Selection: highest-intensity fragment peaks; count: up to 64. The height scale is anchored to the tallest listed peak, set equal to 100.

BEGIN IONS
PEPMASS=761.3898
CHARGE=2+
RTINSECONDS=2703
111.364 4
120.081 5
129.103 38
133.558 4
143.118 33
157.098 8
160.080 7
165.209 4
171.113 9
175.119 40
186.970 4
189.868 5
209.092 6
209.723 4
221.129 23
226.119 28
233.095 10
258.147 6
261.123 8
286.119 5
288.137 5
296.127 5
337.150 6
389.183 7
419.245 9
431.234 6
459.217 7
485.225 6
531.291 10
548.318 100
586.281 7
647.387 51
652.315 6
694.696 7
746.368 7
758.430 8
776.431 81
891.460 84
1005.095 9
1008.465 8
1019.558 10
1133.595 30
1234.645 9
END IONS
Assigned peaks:
a2: 129.10
b2: 157.10
y1: 175.12
internal MT: 233.10
internal PY: 261.12
b3: 288.14
b4: 389.18
internal TNKD: 459.22
b5-H2O: 485.23
y4-NH3: 531.29
y4: 548.32
y5: 647.39
y6-H2O: 758.43
y6: 776.43
y7: 891.46
y8: 1019.56
y9: 1133.60
y10: 1234.65
Possible peptides:
1. GVMTNKDEVPYLR, firm, 99%
Mods: none
Formula: C66H108N18O21S
Theoretical neutral mass: 1520.7657 Da
Share of listed intensity explained: 70%
Bonds covered: 9 of 12
Protein match: Cytosol aminopeptidase (LAP3, P28838)
Residues: 484-496
Neutral mass: 1520.765 Da
Order not shown by the fragments: G1-V2, P10-L12

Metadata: This one is from Homo sapiens. Fragmentation used: HCD.